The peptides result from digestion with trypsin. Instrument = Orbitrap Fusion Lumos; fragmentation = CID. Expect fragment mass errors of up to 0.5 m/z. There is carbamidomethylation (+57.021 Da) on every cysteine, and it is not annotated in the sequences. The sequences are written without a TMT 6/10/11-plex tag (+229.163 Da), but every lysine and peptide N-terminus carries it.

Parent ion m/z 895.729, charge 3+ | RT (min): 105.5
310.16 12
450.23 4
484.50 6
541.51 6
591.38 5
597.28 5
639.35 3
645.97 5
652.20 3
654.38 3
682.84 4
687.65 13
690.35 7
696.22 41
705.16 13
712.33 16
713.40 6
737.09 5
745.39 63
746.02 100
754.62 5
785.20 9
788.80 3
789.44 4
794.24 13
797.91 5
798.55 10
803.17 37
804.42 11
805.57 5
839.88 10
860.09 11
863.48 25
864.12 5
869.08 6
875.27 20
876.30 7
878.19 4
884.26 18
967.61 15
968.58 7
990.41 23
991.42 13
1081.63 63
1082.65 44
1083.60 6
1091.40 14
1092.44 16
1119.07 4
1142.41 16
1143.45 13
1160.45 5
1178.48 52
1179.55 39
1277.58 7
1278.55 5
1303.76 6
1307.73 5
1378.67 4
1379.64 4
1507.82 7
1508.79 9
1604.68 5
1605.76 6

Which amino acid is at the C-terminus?
Arginine, written R.

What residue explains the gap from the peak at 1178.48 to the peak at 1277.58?
A gap of 99.10 fits valine (V), residue mass 99.07.

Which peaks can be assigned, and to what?
450.23 → y3 +CDR
597.28 → y4 +M(ox)
712.33 → y5 +D
875.27 → y6 +Y
990.41 → y7 +D
1091.40 → y8 +T
1178.48 → y9 +S
1277.58 → y10 +V
639.35 → y10^2+
1378.67 → y11 +T
1604.68 → y13 +PE
803.17 → y13^2+
860.09 → y14^2+ +N
591.38 → b3 +TIM(ox)
967.61 → b6 +VNY
1081.63 → b7 +N
1307.73 → b9 +PE
705.16 → b10^2+ +T
1507.82 → b11 +V
797.91 → b12^2+ +S
1160.45 → y9-H2O
696.22 → b10-H2O^2+
745.39 → b11-H2O^2+ or y12-H2O^2+
713.40 → y5 13C
876.30 → y6 13C
968.58 → b6 13C
991.42 → y7 13C
1082.65 → b7 13C
1179.55 → y9 13C
1278.55 → y10 13C
1379.64 → y11 13C
1605.76 → y13 13C

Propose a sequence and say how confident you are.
{"TIM(ox)VNYNPETVSTDYDM(ox)CDR": "confident"}

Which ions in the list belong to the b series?
b3, b6, b7, b9, b10, b11 and b12.